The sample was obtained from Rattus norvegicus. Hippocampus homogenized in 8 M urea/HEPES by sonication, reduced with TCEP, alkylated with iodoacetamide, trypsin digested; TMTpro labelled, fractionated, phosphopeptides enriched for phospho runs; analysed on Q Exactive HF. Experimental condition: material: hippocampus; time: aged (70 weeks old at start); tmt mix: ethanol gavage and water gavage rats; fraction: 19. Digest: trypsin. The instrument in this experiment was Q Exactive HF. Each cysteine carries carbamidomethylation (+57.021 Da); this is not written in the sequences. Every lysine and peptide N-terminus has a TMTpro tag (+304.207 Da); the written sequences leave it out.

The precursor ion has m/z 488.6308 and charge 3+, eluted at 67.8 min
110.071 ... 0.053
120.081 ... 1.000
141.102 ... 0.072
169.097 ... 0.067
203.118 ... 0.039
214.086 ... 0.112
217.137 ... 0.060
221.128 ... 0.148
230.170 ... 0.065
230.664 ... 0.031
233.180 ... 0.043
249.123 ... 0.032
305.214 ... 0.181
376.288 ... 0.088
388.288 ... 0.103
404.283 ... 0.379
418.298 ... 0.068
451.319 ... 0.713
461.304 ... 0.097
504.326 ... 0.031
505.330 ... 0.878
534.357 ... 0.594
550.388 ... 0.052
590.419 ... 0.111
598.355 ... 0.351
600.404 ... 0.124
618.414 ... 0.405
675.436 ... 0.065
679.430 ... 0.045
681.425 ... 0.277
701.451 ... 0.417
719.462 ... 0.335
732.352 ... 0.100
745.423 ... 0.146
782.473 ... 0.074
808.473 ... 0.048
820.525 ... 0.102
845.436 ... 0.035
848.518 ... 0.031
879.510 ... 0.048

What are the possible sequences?
VTITFM[+15.9949]K
P(correct): 99%

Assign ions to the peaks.
120.081: imm F, 505.330: b2, 451.319: y1, 534.357: y2-CH4SO, 701.451: b4-H2O, 618.414: b3, 404.283: b1, 598.355: y2, 719.462: b4, 681.425: y3-CH4SO, 305.214: whole tag, 221.128: internal TF-CO, 745.423: y3, 600.404: b3-H2O, 590.419: a3, 376.288: a1, 782.473: y4-CH4SO, 249.123: internal TF, 848.518: b5-H2O